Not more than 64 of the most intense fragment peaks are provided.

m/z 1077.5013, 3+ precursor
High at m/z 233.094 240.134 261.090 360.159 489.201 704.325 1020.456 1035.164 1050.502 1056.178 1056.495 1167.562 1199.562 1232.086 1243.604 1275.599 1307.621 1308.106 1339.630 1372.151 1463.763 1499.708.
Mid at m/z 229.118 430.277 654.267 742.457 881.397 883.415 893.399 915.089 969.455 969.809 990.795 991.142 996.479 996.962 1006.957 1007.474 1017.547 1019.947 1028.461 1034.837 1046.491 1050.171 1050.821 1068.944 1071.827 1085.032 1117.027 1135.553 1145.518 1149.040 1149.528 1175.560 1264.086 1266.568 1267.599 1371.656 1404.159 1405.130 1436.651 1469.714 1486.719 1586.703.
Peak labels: 430.277 = y4, 742.457 = y7, 1017.547 = y9, 1469.714 = y13, 1028.461 = y18++, 1149.040 = y20++, 1199.562 = y21++, 1264.086 = y22++, 1307.621 = y23++, 1371.656 = y24++, 261.090 = b2, 360.159 = b3, 489.201 = b4, 704.325 = b6, 1175.560 = b10, 881.397 = b15++, 1020.456 = b17++, 1436.651 = b25++, 1019.947 = y18-NH3++, 1167.562 = y21-CH4SO++, 1232.086 = y22-CH4SO++, 1275.599 = y23-CH4SO++, 233.094 = a2, 1071.827 = prec-NH3+++, 1372.151 = y24++ 13C
Match: MEVEKSETQLAERDDMM(+15.99)SSM(+15.99)QAQLALAR (uncertain, 60%); else MEVEKSETQLAERDDM(+15.99)MSSM(+15.99)QAQLALAR (outside chance, 35%)
Precursor neutral mass: 3229.482 Da

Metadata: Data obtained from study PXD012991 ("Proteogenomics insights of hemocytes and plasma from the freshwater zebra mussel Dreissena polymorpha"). The sample was taken from Dreissena polymorpha. Peptides were generated by digestion with trypsin. What were the spectra measured on? Q Exactive.